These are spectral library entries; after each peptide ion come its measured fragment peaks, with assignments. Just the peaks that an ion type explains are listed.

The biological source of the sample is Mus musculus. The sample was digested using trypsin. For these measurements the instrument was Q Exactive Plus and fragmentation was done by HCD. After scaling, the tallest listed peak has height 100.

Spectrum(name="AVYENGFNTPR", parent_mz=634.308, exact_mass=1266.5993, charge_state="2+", peaks={1097.5044: (28, "y9"), 1080.4692: (9, "y9-NH3"), 934.4354: (30, "y8"), 917.4101: (10, "y8-NH3"), 805.3967: (33, "y7"), 691.3451: (21, "y6"), 625.3073: (10, "precursor-H2O²⁺"), 617.2505: (15, "b6-NH3"), 616.2678: (9, "b6-H2O"), 487.2619: (8, "y4"), 373.2186: (9, "y3"), 293.1132: (28, "int YE"), 272.1717: (20, "y2"), 265.1195: (32, "int YE-CO"), 244.0919: (8, "int EN"), 175.1194: (44, "y1"), 171.1129: (46, "b2"), 143.1182: (71, "a2"), 136.0760: (100, "imm. Y"), 120.0811: (54, "imm. F"), 102.0556: (12, "imm. E")})
Match confidence: 99%

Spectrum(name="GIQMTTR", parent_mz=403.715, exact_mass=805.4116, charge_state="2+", peaks={636.3139: (42, "y5"), 619.2878: (12, "y5-NH3"), 618.3031: (4, "y5-H2O"), 508.2570: (34, "y4"), 377.2158: (23, "y3"), 309.6558: (41, "y5-H2O²⁺"), 299.1711: (5, "b3"), 276.1675: (7, "y2"), 175.1195: (30, "y1"), 171.1133: (18, "b2"), 143.1182: (100, "a2"), 104.0535: (7, "imm. M"), 101.0716: (31, "imm. Q"), 86.0972: (44, "imm. L/I"), 84.0452: (22, "imm. Q-NH3"), 74.0608: (15, "imm. T")})
Match confidence: 99%